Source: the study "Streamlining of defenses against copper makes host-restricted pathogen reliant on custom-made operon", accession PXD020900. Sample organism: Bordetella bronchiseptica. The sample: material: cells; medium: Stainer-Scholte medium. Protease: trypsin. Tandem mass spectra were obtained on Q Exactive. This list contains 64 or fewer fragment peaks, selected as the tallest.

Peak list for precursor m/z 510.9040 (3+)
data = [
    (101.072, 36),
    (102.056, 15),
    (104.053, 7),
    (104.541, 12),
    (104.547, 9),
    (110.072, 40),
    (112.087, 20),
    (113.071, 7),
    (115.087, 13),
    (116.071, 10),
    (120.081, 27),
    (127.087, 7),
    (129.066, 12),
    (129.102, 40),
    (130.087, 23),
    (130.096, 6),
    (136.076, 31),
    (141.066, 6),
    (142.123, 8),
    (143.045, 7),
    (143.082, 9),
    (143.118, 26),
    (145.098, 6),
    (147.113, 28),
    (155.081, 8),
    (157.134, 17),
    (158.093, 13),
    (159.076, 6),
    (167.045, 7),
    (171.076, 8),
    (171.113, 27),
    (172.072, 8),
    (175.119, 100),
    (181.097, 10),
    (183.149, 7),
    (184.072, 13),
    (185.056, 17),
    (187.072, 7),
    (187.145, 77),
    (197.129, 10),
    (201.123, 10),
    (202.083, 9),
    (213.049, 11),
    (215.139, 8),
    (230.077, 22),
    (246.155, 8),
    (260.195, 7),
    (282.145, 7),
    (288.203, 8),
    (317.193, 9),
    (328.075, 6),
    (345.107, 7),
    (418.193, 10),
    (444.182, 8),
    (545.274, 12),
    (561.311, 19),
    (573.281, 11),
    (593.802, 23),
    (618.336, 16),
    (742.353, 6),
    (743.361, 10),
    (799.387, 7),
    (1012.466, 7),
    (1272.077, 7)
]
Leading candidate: NDDPTTASRPWDR (confidence 0.90)
PTMs: none | Formula: C63H95N21O24 | Monoisotopic mass: 1529.6859 Da | Mass error: +2.8 ppm | Explained intensity: 24% | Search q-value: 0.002 | Protein's organism: Bordetella bronchiseptica | Measured neutral mass: 1529.690 Da | Residues whose order the peaks leave open: N1-D2, T5-R9, P10-D12
Peak annotations:
| m/z | ion |
|---|---|
| 175.119 | y1 |
| 593.802 | y10^2+ |
| 230.077 | b2 |
| 112.087 | R-NH3 immonium |
| 158.093 | y1-NH3 |
| 545.274 | y9^2+ |
| 213.049 | b2-NH3 |
| 573.281 | y4 |
| 202.083 | a2 |
| 799.387 | y6-NH3 |
| 345.107 | b3 |
| 328.075 | b3-NH3 |